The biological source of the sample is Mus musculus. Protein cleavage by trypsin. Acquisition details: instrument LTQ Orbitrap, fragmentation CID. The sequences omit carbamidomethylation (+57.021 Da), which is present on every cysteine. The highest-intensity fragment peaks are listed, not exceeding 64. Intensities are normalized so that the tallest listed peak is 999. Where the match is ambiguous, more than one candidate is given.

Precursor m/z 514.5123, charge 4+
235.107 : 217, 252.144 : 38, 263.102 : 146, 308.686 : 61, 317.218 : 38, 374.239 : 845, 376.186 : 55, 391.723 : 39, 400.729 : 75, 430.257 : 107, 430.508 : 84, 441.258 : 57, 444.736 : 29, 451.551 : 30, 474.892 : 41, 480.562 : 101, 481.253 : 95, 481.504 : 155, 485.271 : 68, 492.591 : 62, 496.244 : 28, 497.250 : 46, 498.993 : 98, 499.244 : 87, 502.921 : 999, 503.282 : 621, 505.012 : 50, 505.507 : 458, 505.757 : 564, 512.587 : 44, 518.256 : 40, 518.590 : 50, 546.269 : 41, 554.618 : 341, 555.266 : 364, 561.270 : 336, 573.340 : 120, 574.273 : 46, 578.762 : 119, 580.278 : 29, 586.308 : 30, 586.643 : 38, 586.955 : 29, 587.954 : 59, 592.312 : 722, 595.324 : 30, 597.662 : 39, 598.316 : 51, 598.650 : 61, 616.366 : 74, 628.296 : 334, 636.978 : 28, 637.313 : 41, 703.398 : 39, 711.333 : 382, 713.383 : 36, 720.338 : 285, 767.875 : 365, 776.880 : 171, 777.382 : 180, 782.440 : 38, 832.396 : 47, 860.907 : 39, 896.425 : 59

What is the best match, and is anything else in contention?
DFIWGHREDVPSLEGAVK (confidence 99%)

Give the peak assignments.
a2 (235.107), y5++ (252.144), b2 (263.102), y6++ (308.686), y3 (317.218), y4 (374.239), b3 (376.186), y8-H2O++ (391.723), y8++ (400.729), y9-H2O++ (441.258), b11+++ (451.551), b12+++ (480.562), y5-H2O (485.271), y5 (503.282), b13+++ (518.256), b13+++ iso1 (518.590), b14+++ (561.270), b9++ (578.762), b15+++ (580.278), y16+++ (598.316), y16+++ iso1 (598.650), y6 (616.366), b10++ (628.296), b17+++ (636.978), b17+++ iso1 (637.313), y7 (703.398), b12-H2O++ (711.333), b12++ (720.338), b13-H2O++ (767.875), b13++ (776.880), b13++ iso1 (777.382), y8-H2O (782.440), b14-H2O++ (832.396), b15-H2O++ (860.907), b16-H2O++ (896.425)

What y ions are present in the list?
y3, y4, y5, y6, y7, y8 and y16.